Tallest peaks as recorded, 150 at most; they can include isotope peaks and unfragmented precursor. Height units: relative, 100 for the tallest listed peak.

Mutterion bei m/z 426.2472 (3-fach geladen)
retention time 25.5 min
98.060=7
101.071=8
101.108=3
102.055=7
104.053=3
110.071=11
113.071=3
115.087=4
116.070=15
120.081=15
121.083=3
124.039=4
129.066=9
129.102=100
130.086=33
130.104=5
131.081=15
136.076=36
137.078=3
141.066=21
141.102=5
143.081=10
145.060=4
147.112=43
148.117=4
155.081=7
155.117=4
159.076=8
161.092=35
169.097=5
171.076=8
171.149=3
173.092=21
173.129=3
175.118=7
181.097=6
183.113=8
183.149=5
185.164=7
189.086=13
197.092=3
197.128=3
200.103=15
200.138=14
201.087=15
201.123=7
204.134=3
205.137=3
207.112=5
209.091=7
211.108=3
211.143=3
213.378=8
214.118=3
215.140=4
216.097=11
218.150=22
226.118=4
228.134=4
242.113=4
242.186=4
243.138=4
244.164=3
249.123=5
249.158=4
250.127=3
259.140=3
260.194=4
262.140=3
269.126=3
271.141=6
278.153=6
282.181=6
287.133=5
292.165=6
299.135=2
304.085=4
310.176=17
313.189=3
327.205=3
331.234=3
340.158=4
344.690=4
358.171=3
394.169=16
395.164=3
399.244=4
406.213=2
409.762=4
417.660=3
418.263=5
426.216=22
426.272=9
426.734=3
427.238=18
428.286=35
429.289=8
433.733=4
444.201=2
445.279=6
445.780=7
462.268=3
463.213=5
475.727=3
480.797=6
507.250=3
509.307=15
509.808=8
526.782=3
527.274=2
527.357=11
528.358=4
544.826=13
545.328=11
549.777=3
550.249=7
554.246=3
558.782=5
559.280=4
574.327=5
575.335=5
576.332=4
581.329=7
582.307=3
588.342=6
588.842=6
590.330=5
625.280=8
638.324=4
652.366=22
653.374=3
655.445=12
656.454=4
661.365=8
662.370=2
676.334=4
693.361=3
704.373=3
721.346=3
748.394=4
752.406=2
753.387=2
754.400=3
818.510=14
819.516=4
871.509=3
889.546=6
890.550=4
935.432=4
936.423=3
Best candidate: TSAGAAYKVPIAK (very high, 99%)
Formula: C58H97N15O17
Calculated mass: 1275.7187 Da
Error: +0.8 ppm
Explained intensity: 47%
Residues whose order the peaks leave open: none
Peak annotations: immonium K at 101.108; y1-H2O at 129.102; y1-NH3 at 130.086; y1-H2O 13C at 130.104; immonium Y at 136.076; immonium Y 13C at 137.078; y1 at 147.112; y1 13C at 148.117; a2 at 161.092; b2-H2O at 171.076; b2 at 189.086; internal AGA at 200.103; y2-H2O at 200.138; y2-NH3 at 201.123; internal SAG at 216.097; y2 at 218.150; b3-H2O at 242.113; internal AGAA at 271.141; internal PIA at 282.181; internal SAGA at 287.133; b4-H2O at 299.135; y3 at 331.234; y7++ at 409.762; y4 at 428.286; y4 13C at 429.289; y8++ at 445.279; internal AYKV at 462.268; y9++ at 480.797; y10++ at 509.307; y10++ 13C at 509.808; y5 at 527.357; y5 13C at 528.358; y11++ at 544.826; y11++ 13C at 545.328; y12++ at 588.342; y12++ 13C at 588.842; y6 at 655.445; y6 13C at 656.454; y7 at 818.510; y7 13C at 819.516; y8 at 889.546; y8 13C at 890.550

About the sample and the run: Sample species: Maribacter sp. MAR_2009_72. Conditions of this sample: strain: MAR_2009_72 (DSM 29384); material: cells; medium: HaHa_100V with 0.3 g/L casamino acids; treatment: galactose; dose: 2 g/L; time: harvest at OD600 0.25. Protein cleavage by trypsin. The spectra come from Q Exactive HF, and fragmentation was by HCD.